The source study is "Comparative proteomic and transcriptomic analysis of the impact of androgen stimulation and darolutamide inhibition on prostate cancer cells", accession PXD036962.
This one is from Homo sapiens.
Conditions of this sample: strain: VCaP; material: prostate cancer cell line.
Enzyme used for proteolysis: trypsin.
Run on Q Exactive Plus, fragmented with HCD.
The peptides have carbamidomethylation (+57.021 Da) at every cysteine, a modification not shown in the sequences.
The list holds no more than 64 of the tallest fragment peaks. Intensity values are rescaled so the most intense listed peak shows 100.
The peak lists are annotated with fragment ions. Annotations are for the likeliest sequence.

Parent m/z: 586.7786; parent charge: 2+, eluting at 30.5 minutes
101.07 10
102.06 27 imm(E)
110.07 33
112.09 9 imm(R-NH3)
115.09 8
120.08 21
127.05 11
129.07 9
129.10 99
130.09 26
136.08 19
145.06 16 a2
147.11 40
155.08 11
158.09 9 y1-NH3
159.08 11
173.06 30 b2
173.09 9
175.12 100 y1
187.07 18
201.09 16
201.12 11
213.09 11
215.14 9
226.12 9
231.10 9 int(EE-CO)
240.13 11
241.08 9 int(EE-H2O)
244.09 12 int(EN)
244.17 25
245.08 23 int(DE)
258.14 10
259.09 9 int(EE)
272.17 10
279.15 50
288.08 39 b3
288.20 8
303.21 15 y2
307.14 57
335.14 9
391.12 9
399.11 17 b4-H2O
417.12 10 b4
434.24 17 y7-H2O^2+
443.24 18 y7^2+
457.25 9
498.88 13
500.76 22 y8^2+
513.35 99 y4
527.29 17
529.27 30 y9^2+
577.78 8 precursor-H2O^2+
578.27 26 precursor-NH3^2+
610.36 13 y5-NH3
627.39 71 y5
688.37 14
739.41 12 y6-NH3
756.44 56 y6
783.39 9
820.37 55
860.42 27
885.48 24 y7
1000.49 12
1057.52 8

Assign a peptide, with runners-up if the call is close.
N[Deamidated]GDEENPLKR (prob. 0.99)

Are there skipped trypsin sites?
Uncut after K9; total 1.

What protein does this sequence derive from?
RNA-binding protein 5 (RBM5, P52756), residues 605 to 614.

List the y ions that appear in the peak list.
y1, y2, y4, y5, y6, y7, y8 and y9.

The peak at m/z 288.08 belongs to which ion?
m/z 288.08 corresponds to b3, i.e. the first 3 residues (NGD), charge 1+.